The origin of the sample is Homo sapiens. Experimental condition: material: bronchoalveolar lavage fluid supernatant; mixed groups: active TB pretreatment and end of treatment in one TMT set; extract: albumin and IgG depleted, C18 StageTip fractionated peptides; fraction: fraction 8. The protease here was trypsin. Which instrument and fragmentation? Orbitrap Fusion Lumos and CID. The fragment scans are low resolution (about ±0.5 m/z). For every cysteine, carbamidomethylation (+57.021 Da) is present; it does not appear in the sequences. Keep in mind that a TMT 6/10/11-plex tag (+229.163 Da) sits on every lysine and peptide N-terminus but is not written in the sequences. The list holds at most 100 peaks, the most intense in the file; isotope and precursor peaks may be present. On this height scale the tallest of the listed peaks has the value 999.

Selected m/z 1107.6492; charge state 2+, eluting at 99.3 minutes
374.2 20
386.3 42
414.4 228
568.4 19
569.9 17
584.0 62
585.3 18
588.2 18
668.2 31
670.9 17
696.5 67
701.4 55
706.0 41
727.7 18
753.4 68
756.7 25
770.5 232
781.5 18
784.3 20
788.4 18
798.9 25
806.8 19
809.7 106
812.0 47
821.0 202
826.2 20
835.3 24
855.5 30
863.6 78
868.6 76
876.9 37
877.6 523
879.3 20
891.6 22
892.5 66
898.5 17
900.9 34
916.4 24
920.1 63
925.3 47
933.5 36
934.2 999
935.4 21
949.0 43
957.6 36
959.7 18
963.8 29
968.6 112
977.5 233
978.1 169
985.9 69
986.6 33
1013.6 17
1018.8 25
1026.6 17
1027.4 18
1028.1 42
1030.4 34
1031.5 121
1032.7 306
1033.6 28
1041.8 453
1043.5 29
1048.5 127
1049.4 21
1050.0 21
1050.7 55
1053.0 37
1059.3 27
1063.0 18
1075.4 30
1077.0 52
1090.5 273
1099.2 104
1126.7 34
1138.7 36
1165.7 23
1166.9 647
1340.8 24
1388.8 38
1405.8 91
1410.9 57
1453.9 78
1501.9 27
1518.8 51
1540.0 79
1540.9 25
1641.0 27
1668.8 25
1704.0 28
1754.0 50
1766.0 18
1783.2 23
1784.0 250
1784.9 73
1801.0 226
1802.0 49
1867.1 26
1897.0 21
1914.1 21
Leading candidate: ALPGQLKPFETLLSQN (confident, 99%)
Mods: only the fixed ones
Share of listed intensity explained: 66%
Cleavages seen: 13 of 15
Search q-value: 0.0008
Protein: Glutathione S-transferase P (GSTP1, P09211)
Position in protein: 122-137
Taxon: Homo sapiens
Neutral mass: 2213.284 Da
Specificity: one end was not made by the enzyme
Order taken from the database: P8-F9, S14-Q15
Explained peaks: 1048.5 -> y_9, 1405.8 -> y_10, 1518.8 -> y_11, 1704.0 -> y_13, 1801.0 -> y_14, 1914.1 -> y_15, 957.6 -> y_15++, 414.4 -> b_2, 568.4 -> b_4, 696.5 -> b_5, 809.7 -> b_6, 1166.9 -> b_7, 1410.9 -> b_9, 1540.0 -> b_10, 770.5 -> b_10++, 1641.0 -> b_11, 821.0 -> b_11++, 1754.0 -> b_12, 877.6 -> b_12++, 1867.1 -> b_13, 934.2 -> b_13++, 1041.8 -> b_15++, 933.5 -> y_8-H2O, 1031.5 -> y_9-NH3, 1388.8 -> y_10-NH3, 1501.9 -> y_11-NH3, 1784.0 -> y_14-NH3, 968.6 -> b_14-H2O++, 1032.7 -> b_15-H2O++, 386.3 -> a_2, 1138.7 -> a_7, 1049.4 -> y_9 isotope, 1540.9 -> b_10 isotope, 1784.9 -> y_14-NH3 isotope, 1802.0 -> y_14 isotope